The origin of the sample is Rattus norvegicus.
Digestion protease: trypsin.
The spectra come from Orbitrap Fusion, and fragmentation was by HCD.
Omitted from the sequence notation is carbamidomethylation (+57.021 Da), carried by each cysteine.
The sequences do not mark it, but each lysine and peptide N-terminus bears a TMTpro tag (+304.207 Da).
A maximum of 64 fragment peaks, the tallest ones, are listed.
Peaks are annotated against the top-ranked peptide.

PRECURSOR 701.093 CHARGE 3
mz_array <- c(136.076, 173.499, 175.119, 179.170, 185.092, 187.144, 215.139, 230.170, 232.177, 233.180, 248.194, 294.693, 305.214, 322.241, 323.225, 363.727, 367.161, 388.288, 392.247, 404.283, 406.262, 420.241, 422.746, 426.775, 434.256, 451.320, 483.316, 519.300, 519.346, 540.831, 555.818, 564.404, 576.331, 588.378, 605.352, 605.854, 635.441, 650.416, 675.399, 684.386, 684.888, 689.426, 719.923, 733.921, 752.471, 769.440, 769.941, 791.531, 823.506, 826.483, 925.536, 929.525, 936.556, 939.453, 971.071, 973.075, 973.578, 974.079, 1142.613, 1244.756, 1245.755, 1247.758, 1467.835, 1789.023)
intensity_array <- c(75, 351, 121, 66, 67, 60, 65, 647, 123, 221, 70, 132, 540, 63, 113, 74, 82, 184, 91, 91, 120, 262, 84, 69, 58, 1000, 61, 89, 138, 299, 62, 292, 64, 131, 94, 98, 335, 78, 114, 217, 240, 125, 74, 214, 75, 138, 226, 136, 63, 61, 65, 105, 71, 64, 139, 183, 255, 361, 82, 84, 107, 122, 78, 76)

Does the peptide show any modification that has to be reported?
No reportable modification.

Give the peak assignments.
y1 +K: 451.320
y2 +L: 564.404
y3 +A: 635.441
y5 +GV: 791.531
b1 +D: 420.241
b2++ +K: 426.775
b3++ +L: 483.316
b4++ +D: 540.831
b5++ +E: 605.352
b7++ +TG: 684.386
b8++ +V: 733.921
b9++ +A: 769.440
a1: 392.247
cleaved tag: 305.214
b5++ M+1: 605.854
b7++ M+1: 684.888
b9++ M+1: 769.941

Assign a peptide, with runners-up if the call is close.
  DKLDETGVALK, probability 0.99

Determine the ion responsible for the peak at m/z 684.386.
It is b7++ at m/z 684.386: the first 7 residues (DKLDETG), charge 2+.